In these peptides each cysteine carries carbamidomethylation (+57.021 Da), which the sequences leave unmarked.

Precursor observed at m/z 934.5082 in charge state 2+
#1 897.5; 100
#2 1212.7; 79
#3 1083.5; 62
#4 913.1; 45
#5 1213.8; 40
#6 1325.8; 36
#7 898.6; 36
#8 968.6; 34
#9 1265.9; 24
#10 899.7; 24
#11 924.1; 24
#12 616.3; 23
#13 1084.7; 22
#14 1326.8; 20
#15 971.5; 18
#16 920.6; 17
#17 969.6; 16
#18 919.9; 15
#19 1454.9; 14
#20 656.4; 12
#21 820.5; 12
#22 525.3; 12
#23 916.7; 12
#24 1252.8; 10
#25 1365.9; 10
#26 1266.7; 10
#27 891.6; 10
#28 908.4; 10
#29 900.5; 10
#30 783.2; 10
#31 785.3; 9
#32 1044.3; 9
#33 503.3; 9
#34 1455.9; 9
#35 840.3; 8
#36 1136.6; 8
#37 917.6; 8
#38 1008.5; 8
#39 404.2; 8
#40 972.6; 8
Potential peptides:
  LTAQEIEDAPAIIVAADK, 0.99
Modifications: none | Molecular formula: C82H138N20O29 | Precursor error: +4.3 ppm | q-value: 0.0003 | Protein's organism: Bacillus subtilis | Neutral mass: 1867.002 Da | Order not fixed by the main ion series: L1-Q4, P10-I12, A15-K18
Annotation: [(404.2, "y(4)"), (503.3, "y(5)"), (525.3, "b(5)-H2O"), (616.3, "y(6)"), (656.4, "b(6)"), (785.3, "b(7)"), (897.5, "y(9)"), (898.6, "y(9) isotope"), (900.5, "b(8)"), (968.6, "y(10)"), (969.6, "y(10) isotope"), (971.5, "b(9)"), (972.6, "b(9) isotope"), (1083.5, "y(11)"), (1084.7, "y(11) isotope"), (1212.7, "y(12)"), (1213.8, "y(12) isotope"), (1252.8, "b(12)"), (1325.8, "y(13)"), (1326.8, "y(13) isotope"), (1365.9, "b(13)"), (1454.9, "y(14)"), (1455.9, "y(14) isotope")]

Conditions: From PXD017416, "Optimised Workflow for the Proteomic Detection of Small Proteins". The sample originates from Bacillus subtilis subsp. subtilis str. 168. Recorded for this sample: strain: 168 trp+; material: cells; extract: Lys-C digest; method: LTQ Orbitrap Elite, CID. Fragmentation was carried out by CID. Fragment masses are of low resolution, good to about 0.5 m/z.